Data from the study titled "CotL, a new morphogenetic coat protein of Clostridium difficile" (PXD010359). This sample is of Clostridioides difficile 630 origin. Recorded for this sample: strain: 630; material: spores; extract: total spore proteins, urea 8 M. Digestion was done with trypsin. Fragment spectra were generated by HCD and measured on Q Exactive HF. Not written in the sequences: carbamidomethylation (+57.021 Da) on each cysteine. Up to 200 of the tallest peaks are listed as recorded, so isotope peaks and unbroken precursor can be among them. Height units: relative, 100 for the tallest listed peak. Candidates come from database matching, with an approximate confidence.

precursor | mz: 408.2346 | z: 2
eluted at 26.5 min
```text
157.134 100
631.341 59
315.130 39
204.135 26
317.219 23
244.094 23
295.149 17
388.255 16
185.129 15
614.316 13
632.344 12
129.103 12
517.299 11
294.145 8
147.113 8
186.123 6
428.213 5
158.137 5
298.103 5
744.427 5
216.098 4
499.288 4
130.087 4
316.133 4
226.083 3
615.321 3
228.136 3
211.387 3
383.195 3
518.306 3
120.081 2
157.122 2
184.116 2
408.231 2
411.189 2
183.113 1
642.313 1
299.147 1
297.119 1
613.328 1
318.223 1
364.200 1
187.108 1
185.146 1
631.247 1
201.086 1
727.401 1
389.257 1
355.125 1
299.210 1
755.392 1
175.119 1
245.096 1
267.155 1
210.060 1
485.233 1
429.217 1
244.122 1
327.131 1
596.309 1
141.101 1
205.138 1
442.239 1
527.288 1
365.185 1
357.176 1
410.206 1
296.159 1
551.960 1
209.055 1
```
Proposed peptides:
  ALNEALGK | 0.99
PTMs: none
Chemical formula: C35H62N10O12
Monoisotopic mass: 814.4549 Da
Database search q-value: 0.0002
Protein match: Protein RecA (recA, Q18BJ4)
Location: 10-17
Organism: Clostridioides difficile
Measured neutral mass: 814.455 Da
Marked peaks: y1 (147.113) | y2 (204.135) | y3 (317.219) | y4 (388.255) | y5 (517.299) | y6 (631.341) | y7 (744.427) | b2 (185.129) | b4 (428.213) | y1-H2O (129.103) | y1-NH3 (130.087) | y2-H2O (186.123) | y2-NH3 (187.108) | y3-H2O (299.210) | y5-H2O (499.288) | y6-H2O (613.328) | y6-NH3 (614.316) | y7-NH3 (727.401) | y7-NH3^2 (364.200) | b4-H2O (410.206) | b4-NH3 (411.189) | a2 (157.134) | int(EA) (201.086) | int(NE-CO) (216.098) | int(NE-H2O) (226.083) | int(LN) (228.136) | int(NE) (244.094) | int(NEA-H2O) (297.119) | int(NEA) (315.130) | int(LNE) (357.176) | a2 13C (158.137) | y2 13C (205.138) | int(NE) 13C (245.096) | int(NEA) 13C (316.133) | y3 13C (318.223) | y4 13C (389.257) | b4 13C (429.217) | y5 13C (518.306) | y6-NH3 13C (615.321) | y6 13C (632.344)